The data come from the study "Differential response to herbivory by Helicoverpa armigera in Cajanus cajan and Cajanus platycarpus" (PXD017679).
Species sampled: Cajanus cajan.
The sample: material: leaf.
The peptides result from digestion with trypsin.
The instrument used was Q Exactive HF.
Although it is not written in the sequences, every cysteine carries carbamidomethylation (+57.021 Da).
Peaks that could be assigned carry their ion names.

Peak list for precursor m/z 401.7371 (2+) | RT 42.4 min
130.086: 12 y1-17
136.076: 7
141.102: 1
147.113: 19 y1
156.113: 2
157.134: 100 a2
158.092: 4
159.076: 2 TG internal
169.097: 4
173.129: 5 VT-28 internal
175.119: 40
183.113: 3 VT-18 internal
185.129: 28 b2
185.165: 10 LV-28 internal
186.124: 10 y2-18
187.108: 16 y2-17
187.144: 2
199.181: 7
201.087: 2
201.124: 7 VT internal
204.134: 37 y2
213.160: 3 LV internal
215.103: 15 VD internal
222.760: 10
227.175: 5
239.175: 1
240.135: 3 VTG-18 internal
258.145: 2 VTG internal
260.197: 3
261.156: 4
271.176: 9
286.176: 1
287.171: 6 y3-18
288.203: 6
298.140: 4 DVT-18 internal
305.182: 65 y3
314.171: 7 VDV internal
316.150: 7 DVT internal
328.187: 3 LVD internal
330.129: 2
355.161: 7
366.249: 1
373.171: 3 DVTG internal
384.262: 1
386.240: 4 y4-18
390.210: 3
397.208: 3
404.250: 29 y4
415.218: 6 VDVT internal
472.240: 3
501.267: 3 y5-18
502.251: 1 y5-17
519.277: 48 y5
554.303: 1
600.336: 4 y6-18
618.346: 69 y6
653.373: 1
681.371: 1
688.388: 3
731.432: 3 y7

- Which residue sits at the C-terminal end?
  Lysine, i.e. K.

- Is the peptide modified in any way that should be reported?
  No, none to report.

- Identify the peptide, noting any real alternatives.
  ALVDVTGK - 99%